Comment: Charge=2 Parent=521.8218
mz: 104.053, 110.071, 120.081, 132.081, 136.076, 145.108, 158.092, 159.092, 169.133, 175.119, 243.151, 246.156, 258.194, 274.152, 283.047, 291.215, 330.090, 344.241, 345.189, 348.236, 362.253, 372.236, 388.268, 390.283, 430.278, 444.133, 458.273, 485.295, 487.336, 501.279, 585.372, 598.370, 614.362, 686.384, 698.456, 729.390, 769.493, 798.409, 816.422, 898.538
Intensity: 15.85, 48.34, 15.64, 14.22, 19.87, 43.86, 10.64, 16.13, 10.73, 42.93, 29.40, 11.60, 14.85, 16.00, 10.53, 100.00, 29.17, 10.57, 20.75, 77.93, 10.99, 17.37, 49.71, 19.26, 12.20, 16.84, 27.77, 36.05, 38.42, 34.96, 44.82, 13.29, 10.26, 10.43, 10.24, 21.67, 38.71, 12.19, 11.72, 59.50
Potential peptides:
* (itraq4)-EALPVLTR 99%
Chemical formula: C44[13C]3H83N12[15N]O13
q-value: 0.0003
Neutral mass: 1041.629 Da
Assigned peaks:
| m/z | ion |
|---|---|
| 145.108 | cleaved tag |
| 158.092 | y1-NH3 |
| 175.119 | y1 |
| 246.156 | a1 |
| 274.152 | b1 |
| 345.189 | b2 |
| 430.278 | a3 |
| 458.273 | b3 |
| 585.372 | y5 |
| 698.456 | y6 |
| 769.493 | y7 |

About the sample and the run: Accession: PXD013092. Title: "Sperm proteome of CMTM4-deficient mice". organism=Mus musculus. Experimental condition: material: sperm; itraq mix: Cmtm4 knockout and wild type. Enzyme used for proteolysis: trypsin. Recorded on Q Exactive.